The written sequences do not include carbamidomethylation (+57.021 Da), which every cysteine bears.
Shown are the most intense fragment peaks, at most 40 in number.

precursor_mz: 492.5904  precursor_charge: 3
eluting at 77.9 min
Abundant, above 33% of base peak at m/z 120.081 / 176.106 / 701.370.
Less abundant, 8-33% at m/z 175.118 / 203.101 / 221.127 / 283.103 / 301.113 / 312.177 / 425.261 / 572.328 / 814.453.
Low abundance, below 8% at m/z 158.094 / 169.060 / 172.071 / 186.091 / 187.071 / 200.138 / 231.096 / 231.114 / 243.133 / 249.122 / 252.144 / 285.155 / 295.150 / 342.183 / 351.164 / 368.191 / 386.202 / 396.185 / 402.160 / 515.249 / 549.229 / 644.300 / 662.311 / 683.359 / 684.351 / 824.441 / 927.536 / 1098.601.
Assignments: immonium F at 120.081, y1-NH3 at 158.094, EG-H2O internal at 169.060, GN internal at 172.071, y1 at 175.118, EG internal at 187.071, TE-CO internal at 203.101, a2 at 221.127, TE internal at 231.096, b2-H2O at 231.114, LE internal at 243.133, b2 at 249.122, EGN-H2O internal at 283.103, GNI internal at 285.155, y2-NH3 at 295.150, EGN internal at 301.113, y2 at 312.177, y5-H2O++ at 342.183, TEGN internal at 402.160, y3 at 425.261, b5 at 549.229, y4 at 572.328, b6-H2O at 644.300, b6 at 662.311, y5-H2O at 683.359, y5 at 701.370, y6 at 814.453, y7 at 927.536, y9 at 1098.601
Ranking:
1. FTEGNILEFLHR (confidence 0.99)
PTMs: none
Formula: C68H102N18O19
Explained intensity: 84%
Bonds covered: 9 of 11
Protein: Non-SMC condensin I complex, subunit G (Ncapg, E9PWG6)
Protein's organism: Mus musculus
Precursor neutral mass: 1474.749 Da
Order not fixed by the main ion series: F1-T2, G4-N5

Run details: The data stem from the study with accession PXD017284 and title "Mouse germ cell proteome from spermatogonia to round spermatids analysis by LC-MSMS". Organism(s): Mus musculus. Sample conditions: material: male germ cells; fraction: fraction 4. Protease used: trypsin. Instrument and fragmentation method: Q Exactive HF, HCD.